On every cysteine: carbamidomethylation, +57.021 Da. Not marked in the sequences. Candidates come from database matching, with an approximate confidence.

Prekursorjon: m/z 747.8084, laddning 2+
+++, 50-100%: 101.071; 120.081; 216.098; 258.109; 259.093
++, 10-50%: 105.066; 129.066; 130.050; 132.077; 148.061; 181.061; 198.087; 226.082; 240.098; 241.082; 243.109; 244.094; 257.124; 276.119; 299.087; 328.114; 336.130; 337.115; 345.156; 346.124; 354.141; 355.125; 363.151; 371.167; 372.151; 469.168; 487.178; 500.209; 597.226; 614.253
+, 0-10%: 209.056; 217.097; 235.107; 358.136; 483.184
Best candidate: NQQENDQQFSQE (confident, 99%)
Modified residues: none
Theoretical neutral mass: 1493.6019 Da
Error: +0.2 ppm
Bond coverage: 7 of 11
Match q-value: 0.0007
Species: Rattus norvegicus
Order not fixed by the main ion series: N1-Q2, D6-F9
Fragment assignments: 101.07 (immonium Q), 120.08 (immonium F), 130.05 (y1-H2O+), 148.06 (y1+), 198.09 (int(SQ-H2O)), 216.10 (int(SQ)), 217.10 (int(FS-H2O)), 226.08 (b2-NH3+), 235.11 (int(FS)), 243.11 (b2+), 244.09 (int(EN)), 257.12 (int(QQ)), 258.11 (y2-H2O+), 259.09 (y2-NH3+), 276.12 (y2+), 346.12 (y3-NH3+), 354.14 (b3-NH3+), 358.14 (int(NDQ)), 363.15 (y3+), 371.17 (b3+), 372.15 (int(QEN)), 483.18 (b4-NH3+), 487.18 (int(QEND)), 500.21 (b4+), 597.23 (b5-NH3+), 614.25 (b5+)

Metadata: The sample derives from Rattus norvegicus. Conditions of this sample: method: nanoLC-MS/MS, data-dependent acquisition, label-free. Digestion: trypsin.